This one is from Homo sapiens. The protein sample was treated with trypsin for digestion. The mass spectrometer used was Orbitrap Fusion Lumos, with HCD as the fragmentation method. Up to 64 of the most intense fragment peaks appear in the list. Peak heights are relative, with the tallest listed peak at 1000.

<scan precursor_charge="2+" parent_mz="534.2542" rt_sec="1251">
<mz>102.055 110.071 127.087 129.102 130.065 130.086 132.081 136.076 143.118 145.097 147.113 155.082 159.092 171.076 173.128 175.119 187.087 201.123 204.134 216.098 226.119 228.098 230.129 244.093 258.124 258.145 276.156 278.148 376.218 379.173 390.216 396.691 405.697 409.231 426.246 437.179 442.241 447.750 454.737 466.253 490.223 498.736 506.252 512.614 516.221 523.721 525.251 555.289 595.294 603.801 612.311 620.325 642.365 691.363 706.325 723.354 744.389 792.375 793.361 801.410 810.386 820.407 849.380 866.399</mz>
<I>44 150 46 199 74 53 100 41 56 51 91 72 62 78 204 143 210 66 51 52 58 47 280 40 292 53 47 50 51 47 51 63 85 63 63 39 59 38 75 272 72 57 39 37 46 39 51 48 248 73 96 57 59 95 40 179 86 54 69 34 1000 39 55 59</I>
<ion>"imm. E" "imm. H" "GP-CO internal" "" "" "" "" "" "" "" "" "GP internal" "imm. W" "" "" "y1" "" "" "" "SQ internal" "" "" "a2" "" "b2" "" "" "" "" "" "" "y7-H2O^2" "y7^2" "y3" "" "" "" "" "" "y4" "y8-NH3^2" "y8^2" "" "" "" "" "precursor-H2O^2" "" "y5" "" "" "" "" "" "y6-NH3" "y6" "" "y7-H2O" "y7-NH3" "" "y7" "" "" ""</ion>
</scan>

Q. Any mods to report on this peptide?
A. No, there is none to report.

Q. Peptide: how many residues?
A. Length: 9 residues.

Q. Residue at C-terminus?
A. That is arginine (R).

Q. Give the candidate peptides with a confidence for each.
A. {"AWSQEGPHR": 0.99}